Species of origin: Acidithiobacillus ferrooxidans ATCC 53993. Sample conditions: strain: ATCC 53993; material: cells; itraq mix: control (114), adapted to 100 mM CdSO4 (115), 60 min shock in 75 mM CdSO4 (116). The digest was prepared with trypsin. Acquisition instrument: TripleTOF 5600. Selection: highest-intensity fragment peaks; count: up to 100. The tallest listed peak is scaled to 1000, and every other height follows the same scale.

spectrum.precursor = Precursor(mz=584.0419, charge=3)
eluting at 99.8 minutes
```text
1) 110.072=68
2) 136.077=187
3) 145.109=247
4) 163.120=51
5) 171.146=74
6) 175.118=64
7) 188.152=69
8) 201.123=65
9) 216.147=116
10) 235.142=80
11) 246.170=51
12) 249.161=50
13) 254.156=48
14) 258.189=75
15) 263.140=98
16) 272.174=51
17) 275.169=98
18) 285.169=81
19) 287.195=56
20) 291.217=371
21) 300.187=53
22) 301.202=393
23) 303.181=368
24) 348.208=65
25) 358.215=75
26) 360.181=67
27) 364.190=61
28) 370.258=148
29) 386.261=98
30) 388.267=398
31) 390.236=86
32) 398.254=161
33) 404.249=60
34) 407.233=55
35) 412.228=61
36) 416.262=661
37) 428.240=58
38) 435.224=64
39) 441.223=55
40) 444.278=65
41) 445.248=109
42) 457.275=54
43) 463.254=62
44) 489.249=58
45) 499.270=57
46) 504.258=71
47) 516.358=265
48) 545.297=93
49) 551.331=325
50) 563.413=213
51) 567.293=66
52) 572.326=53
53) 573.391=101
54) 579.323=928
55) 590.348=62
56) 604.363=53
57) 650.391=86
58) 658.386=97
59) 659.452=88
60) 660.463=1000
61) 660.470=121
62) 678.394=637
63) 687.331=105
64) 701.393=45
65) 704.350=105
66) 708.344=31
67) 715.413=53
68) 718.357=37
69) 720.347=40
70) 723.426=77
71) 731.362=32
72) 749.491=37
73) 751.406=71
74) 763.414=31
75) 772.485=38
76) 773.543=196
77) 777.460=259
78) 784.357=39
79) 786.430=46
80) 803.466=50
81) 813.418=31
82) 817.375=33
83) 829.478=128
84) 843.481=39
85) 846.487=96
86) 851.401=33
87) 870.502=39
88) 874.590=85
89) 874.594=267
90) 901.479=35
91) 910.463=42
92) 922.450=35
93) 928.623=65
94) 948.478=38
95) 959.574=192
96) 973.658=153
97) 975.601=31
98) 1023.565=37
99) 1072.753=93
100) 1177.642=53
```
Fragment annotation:
291.217  y1
563.413  y2
660.463  y3
773.543  y4
874.594  y5
973.658  y6
1072.753  y7
216.147  b1
303.181  b2
416.262  b3
579.323  b4
678.394  b5
777.460  b6
285.169  b2-H2O
398.254  b3-H2O
959.574  b8-H2O
188.152  a1
388.267  a3
551.331  a4
201.123  internal SI
235.142  internal YV-CO
263.140  internal YV
370.258  internal PK(+144.10)
463.254  internal SIYV
136.077  immonium Y
145.109  whole tag
Possible peptides: {"(+144.10)-ASIYVVVTLPK(+144.10)K(+144.10)": "99%"}
Mods: an iTRAQ 4-plex tag on the N-terminus, an iTRAQ 4-plex tag on K11 and an iTRAQ 4-plex tag on K12; Elemental formula: C75[13C]9H144N17[15N]3O19; Precursor error: -5.2 ppm; Explained intensity: 59%; Bonds covered: 11 of 11; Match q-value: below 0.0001